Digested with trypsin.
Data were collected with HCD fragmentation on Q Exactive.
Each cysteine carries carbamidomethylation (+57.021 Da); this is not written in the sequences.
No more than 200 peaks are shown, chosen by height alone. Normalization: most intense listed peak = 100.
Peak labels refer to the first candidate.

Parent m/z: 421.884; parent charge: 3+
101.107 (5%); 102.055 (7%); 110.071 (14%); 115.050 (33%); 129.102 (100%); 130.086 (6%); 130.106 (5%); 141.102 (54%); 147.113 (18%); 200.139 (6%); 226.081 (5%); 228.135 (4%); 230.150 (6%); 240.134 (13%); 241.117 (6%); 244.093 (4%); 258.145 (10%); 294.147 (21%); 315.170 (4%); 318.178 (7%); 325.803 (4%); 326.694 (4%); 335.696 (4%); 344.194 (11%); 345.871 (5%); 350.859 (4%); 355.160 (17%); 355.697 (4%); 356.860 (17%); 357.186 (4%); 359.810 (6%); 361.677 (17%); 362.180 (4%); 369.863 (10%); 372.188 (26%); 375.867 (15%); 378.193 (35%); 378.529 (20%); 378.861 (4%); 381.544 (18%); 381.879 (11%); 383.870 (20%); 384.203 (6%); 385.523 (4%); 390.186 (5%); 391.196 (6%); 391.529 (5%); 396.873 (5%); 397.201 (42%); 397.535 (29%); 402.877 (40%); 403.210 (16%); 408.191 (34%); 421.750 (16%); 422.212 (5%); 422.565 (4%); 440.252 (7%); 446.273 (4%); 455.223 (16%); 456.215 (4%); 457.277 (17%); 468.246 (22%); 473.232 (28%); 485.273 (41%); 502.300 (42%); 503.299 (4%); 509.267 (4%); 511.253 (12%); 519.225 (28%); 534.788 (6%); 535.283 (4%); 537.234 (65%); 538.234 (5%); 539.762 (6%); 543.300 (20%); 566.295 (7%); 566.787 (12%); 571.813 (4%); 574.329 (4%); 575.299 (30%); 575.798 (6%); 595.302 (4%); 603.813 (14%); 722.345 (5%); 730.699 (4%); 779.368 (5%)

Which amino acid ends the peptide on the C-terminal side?
The residue is lysine (K).

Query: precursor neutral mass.
The m/z less the proton mass (1.00728), all multiplied by 3, is 1262.630 Da.

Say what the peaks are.
* 147.113 = y1
* 294.147 = y2
* 408.191 = y3
* 537.234 = y4
* 779.368 = y5
* 390.186 = y5++
* 258.145 = b2
* 372.188 = b3
* 485.273 = b4
* 129.102 = y1-H2O
* 130.086 = y1-NH3
* 473.232 = y4-CH4SO
* 519.225 = y4-H2O
* 240.134 = b2-H2O
* 241.117 = b2-NH3
* 355.160 = b3-NH3
* 468.246 = b4-NH3
* 355.697 = b5-NH3++
* 101.107 = a1
* 230.150 = a2
* 344.194 = a3
* 457.277 = a4
* 102.055 = E immonium
* 130.106 = y1-H2O 13C
* 538.234 = y4 13C

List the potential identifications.
1. KENIK(gg)ENM(ox)K 99%

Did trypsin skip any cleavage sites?
1, on the C-terminal side of K1.

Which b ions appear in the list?
b2, b3 and b4.

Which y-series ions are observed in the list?
y1, y2, y3, y4 and y5.

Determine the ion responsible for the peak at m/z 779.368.
You are looking at y5 at m/z 779.368, which corresponds to the last 5 residues (KENMK), charge 1+.